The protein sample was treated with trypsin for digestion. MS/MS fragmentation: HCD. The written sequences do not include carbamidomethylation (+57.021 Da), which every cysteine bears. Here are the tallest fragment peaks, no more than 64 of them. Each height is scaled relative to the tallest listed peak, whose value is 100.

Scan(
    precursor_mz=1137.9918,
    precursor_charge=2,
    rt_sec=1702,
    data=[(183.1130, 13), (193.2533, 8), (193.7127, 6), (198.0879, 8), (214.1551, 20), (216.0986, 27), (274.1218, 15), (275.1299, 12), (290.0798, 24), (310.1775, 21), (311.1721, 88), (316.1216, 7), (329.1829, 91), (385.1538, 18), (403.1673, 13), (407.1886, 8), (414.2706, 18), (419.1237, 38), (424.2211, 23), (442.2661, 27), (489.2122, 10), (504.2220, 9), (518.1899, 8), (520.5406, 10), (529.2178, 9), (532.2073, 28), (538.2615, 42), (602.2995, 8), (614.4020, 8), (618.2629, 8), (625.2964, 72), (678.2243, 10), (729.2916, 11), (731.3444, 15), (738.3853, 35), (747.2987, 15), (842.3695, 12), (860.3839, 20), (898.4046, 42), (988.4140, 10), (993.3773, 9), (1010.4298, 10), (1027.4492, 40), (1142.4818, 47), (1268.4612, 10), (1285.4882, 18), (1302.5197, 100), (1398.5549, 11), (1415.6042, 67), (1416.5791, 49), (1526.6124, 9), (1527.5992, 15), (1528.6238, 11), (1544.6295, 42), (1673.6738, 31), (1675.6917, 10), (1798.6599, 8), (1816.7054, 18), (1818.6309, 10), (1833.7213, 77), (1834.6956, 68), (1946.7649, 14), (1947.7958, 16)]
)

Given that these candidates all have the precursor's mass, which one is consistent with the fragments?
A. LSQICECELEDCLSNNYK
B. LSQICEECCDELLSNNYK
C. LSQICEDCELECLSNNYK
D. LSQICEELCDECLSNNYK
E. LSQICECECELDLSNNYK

Answer: D
Matching b and y ions: 15 for A, 15 for B, 15 for C, 19 for D and 13 for E.

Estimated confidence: 99%
Ions assigned: 183.1130 b2-H2O, 198.0879 SQ-H2O internal, 216.0986 SQ internal, 274.1218 IC internal, 290.0798 CE internal, 310.1775 y2, 311.1721 b3-H2O, 329.1829 b3, 385.1538 ICE-H2O internal, 403.1673 ICE internal, 407.1886 y3-NH3, 414.2706 a4, 419.1237 CEE internal, 424.2211 y3, 442.2661 b4, 489.2122 SQIC internal, 518.1899 ELCD internal, 532.2073 ICEE internal, 538.2615 y4, 602.2995 b5, 625.2964 y5, 731.3444 b6, 738.3853 y6, 842.3695 b7-H2O, 860.3839 b7, 898.4046 y7, 1010.4298 y8-NH3, 1027.4492 y8, 1142.4818 y9, 1285.4882 y10-NH3, 1302.5197 y10, 1398.5549 y11-NH3, 1415.6042 y11, 1526.6124 y12-H2O, 1527.5992 y12-NH3, 1544.6295 y12, 1673.6738 y13, 1816.7054 y14-NH3, 1833.7213 y14, 1834.6956 b15-NH3, 1946.7649 y15, 1947.7958 b16-H2O